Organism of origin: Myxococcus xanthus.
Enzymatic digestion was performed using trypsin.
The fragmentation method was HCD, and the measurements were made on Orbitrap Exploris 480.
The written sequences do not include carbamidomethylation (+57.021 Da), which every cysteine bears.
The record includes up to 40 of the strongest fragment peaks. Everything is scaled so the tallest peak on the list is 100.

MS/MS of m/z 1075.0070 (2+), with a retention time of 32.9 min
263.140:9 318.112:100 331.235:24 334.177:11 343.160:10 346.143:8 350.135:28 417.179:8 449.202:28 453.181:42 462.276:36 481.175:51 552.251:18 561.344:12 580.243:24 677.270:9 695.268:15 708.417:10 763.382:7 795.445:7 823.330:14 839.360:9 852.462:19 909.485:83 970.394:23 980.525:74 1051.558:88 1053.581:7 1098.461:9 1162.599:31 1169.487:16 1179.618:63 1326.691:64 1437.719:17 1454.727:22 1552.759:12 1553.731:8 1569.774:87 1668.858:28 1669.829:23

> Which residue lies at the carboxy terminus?
Lysine, symbol K.

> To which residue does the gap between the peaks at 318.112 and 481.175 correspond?
The gap amounts to 163.063; the matching residue is tyrosine (Y) at residue mass 163.063.

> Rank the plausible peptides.
MDAYVDQFQAAGGSFVMLAK (confidence 0.99)

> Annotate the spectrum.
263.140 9 internal YV
318.112 100 b3+
331.235 24 y3+
334.177 11 internal AYV
343.160 10 internal VDQ
346.143 8 n/a
350.135 28 internal DAY
417.179 8 n/a
449.202 28 internal DAYV
453.181 42 a4+
462.276 36 y4+
481.175 51 b4+
552.251 18 a5+
561.344 12 y5+
580.243 24 b5+
677.270 9 b6-H2O+
695.268 15 b6+
708.417 10 y6+
763.382 7 n/a
795.445 7 y7+
823.330 14 b7+
839.360 9 n/a
852.462 19 y8+
909.485 83 y9+
970.394 23 b8+
980.525 74 y10+
1051.558 88 y11+
1053.581 7 n/a
1098.461 9 b9+
1162.599 31 y12-NH3+
1169.487 16 b10+
1179.618 63 y12+
1326.691 64 y13+
1437.719 17 y14-NH3+
1454.727 22 y14+
1552.759 12 y15-NH3+
1553.731 8 n/a
1569.774 87 y15+
1668.858 28 y16+
1669.829 23 n/a

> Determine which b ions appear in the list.
b3, b4, b5, b6, b7, b8, b9 and b10.